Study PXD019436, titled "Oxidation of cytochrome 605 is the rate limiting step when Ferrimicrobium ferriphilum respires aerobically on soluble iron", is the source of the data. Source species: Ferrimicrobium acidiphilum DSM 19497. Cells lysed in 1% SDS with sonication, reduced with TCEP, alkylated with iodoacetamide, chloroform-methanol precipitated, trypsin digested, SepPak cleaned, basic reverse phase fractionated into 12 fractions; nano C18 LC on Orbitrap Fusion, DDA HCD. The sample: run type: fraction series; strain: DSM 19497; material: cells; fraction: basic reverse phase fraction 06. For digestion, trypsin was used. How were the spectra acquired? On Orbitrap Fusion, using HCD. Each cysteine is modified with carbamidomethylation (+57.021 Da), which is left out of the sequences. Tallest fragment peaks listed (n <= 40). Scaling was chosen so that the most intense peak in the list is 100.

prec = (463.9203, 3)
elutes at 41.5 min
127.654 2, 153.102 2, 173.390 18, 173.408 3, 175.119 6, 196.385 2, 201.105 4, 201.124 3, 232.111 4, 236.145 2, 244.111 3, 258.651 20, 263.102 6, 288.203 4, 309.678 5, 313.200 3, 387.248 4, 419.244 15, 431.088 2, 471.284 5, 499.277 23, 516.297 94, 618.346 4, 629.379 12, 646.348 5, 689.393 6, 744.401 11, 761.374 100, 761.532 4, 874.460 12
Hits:
1. RVGWFDLPMLR (99%)
Mods: none
Elemental formula: C65H100N18O14S
Mass error: +0.3 ppm
Share of listed intensity explained: 83%
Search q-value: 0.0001
Protein match: Adenylosuccinate synthetase (purA, A0A0D8FY96)
Organism: Ferrimicrobium acidiphilum
Order not shown by the fragments: R1-G3
Fragment assignments:
175.119 → y1
258.651 → y4++
263.102 → internal-FD
288.203 → y2
313.200 → b3
419.244 → y3
471.284 → a4
499.277 → b4
516.297 → y4
629.379 → y5
646.348 → b5
744.401 → y6
761.374 → b6
874.460 → b7